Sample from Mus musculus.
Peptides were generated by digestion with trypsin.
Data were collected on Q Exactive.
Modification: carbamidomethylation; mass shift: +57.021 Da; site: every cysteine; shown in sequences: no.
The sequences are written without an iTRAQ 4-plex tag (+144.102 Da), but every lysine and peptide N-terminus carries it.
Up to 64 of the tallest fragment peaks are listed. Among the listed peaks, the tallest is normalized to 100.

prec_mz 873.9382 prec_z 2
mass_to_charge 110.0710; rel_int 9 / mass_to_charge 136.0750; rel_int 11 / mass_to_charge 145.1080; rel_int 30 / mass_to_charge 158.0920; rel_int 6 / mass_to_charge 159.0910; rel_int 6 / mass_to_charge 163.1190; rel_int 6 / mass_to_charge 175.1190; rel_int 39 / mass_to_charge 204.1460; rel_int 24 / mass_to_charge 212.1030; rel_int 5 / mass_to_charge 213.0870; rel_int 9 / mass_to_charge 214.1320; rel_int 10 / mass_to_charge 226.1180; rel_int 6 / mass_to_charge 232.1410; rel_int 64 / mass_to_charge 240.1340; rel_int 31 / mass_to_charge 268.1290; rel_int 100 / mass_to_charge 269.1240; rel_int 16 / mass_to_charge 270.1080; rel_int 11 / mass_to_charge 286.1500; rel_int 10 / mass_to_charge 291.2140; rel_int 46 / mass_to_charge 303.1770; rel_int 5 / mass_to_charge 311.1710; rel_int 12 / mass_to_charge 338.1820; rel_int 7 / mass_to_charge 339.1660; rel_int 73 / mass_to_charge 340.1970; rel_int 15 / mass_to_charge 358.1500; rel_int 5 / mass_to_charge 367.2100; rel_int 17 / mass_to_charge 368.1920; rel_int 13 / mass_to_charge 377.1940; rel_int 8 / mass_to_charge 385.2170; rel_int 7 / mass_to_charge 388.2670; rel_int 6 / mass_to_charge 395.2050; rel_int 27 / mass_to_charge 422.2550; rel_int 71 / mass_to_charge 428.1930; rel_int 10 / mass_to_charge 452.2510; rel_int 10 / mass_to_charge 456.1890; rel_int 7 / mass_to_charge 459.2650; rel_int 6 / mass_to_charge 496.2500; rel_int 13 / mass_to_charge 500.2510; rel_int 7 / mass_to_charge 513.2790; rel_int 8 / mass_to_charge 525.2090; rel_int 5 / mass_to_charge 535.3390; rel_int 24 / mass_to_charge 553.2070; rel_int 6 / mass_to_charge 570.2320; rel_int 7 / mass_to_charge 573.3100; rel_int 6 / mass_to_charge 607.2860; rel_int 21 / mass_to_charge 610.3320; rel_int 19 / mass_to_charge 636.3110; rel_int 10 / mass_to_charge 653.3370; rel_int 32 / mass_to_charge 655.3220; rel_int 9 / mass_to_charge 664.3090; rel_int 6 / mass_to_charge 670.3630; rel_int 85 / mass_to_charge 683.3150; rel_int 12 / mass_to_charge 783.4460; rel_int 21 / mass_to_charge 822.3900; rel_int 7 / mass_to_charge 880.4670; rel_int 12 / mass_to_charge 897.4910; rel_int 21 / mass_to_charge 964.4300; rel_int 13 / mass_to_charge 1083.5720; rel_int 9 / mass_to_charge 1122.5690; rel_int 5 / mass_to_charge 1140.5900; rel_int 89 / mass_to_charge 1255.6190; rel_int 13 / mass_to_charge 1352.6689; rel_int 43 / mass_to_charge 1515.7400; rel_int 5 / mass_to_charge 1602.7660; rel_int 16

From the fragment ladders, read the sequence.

Taking the precursor at m/z 873.9382 with its charge of 2+, we get a neutral mass of 1745.862 Da.

y series, C-terminal residue first, counted from water plus a proton (19.018):
y1 175.1190: +156.1012 = R
y2 303.1770: +128.0580 = Q
y 459.2650: +156.0880 = a gap consistent with R, or G + V
y 573.3100: +114.0450 = possibly N, or G + G
y 670.3630: +97.0530 = P
y 783.4460: +113.0830 = L/I
y 897.4910: +114.0450 = N
y 1083.5720: +186.0810 = W
y 1140.5900: +57.0180 = G
y 1255.6190: +115.0290 = D
y 1352.6689: +97.0499 = P
y 1515.7400: +163.0711 = Y
Between the last y ion and the whole peptide (MH+): 231.13 = S with the terminal +144.10

b series | from N-terminus | start H+ (1.007):
b1 232.1410: +231.1337 = S with the terminal +144.10
b2 395.2050: +163.0640 = Y
b4 607.2860: +212.0810 = a gap consistent with D + P
b5 664.3090: +57.0230 = G
b7 964.4300: +300.1210 = a gap consistent with H + Y, or N + W

Result: SYPDGWNLP{114.0450}{156.0880}QR, incomplete where a mass is shown. L stands for leucine or isoleucine, which have the same mass.

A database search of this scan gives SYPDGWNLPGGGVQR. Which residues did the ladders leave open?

114.0450: GG, 114.043 by calculation
156.0880: GV, 156.090 by calculation
The peptide's calculated mass is 1745.861 Da.

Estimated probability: 0.99
Peak identities: y1 (175.1190) | y2 (303.1770) | y4 (459.2650) | y6 (573.3100) | y7 (670.3630) | y8 (783.4460) | y9 (897.4910) | y10 (1083.5720) | y11 (1140.5900) | y12 (1255.6190) | y13 (1352.6689) | y14 (1515.7400) | b1 (232.1410) | b2 (395.2050) | b4 (607.2860) | b5 (664.3090) | b7 (964.4300) | y1-NH3 (158.0920) | y2-NH3 (286.1500) | y3-NH3 (385.2170) | y7-NH3 (653.3370) | y9-NH3 (880.4670) | b2-H2O (377.1940) | a1 (204.1460) | a2 (367.2100) | a5 (636.3110) | int. PGG (212.1030) | int. PD (213.0870) | int. PGGG (269.1240) | int. PDG (270.1080) | int. GWN (358.1500) | int. PGGGV (368.1920) | int. PDGW (456.1890) | int. PGGGVQ (496.2500) | int. PDGWN (570.2320) | int. PDGWNL (683.3150) | immonium Y (136.0750) | immonium W (159.0910) | tag ion (145.1080)